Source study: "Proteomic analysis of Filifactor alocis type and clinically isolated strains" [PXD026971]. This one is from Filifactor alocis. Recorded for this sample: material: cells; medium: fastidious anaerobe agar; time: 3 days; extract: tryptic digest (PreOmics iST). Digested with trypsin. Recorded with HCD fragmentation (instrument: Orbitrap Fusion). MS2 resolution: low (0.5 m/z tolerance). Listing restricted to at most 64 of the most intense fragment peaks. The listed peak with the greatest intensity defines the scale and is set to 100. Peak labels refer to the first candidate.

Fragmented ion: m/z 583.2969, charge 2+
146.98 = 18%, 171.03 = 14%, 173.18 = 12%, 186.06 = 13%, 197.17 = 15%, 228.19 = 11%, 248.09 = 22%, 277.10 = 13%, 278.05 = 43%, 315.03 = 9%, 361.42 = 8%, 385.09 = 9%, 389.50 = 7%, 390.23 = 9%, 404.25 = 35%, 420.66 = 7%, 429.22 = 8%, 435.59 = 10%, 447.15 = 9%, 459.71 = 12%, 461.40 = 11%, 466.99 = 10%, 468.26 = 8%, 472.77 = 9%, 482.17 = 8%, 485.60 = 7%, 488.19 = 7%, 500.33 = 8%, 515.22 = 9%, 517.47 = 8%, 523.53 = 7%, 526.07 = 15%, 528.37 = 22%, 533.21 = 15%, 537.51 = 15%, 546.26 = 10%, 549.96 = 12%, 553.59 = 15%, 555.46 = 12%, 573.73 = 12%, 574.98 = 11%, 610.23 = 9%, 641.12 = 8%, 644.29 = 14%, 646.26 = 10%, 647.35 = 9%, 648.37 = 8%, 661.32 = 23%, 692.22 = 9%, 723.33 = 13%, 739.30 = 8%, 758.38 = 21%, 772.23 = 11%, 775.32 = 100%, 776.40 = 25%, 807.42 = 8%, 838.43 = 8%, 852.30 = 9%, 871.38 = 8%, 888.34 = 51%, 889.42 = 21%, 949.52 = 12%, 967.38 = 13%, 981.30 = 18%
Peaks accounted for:
| m/z | ion |
|---|---|
| 146.98 | y1 +K |
| 248.09 | y2 +T |
| 404.25 | y4 +GV |
| 533.21 | y5 +E |
| 661.32 | y6 +Q |
| 775.32 | y7 +N |
| 888.34 | y8 +L |
| 278.05 | b3 +GGY |
| 515.22 | y5-H2O |
| 644.29 | y6-NH3 |
| 871.38 | y8-NH3 |
| 488.19 | b5-NH3 |
| 776.40 | y7 M+1 |
| 889.42 | y8 M+1 |
Likeliest peptide: GGYLNQEGVTK (near certain)
Modifications: none
Monoisotopic mass: 1164.5775 Da
Error: +1.5 ppm
Protein match: Nodulation efficiency protein D (HMPREF0389_01400, D6GTG2)
Taxon: Filifactor alocis
Measured neutral mass: 1164.579 Da
Order taken from the database: G1-Y3, G8-V9